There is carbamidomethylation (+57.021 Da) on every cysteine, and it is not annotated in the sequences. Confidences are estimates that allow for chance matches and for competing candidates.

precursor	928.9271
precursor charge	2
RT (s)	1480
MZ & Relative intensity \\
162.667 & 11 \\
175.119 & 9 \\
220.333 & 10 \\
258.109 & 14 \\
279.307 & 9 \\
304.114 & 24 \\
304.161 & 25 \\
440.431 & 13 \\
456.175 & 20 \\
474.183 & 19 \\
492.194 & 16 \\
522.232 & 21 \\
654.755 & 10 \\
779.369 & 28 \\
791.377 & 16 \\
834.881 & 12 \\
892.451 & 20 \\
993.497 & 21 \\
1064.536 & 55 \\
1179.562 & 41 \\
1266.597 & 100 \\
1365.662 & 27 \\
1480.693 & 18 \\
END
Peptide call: TSSTDVSDATIKEW[+31.9898]ER
Certainty: very likely
Modifications: dioxidation on W14; Calculated monoisotopic mass: 1855.8436 Da; Backbone bonds with an ion: 13 of 15; Species: Flavobacterium johnsoniae; Precursor neutral mass: 1855.840 Da; Order not shown by the fragments: T1-S2, K12-E13
Annotated peaks: 175.119 y1, 258.109 b3-H2O, 304.114 internal STD, 304.161 y2, 474.183 b5-H2O, 492.194 b5, 522.232 y3, 779.369 y5, 791.377 y13++, 834.881 y14++, 892.451 y6, 993.497 y7, 1064.536 y8, 1179.562 y9, 1266.597 y10, 1365.662 y11, 1480.693 y12

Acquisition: Material from Flavobacterium johnsoniae UW101 was analysed. The sample: strain: UW101; extract: SDS-PAGE gel bands, trypsin digest. The peptides result from digestion with trypsin. The experiment used Orbitrap Fusion Lumos as its mass spectrometer.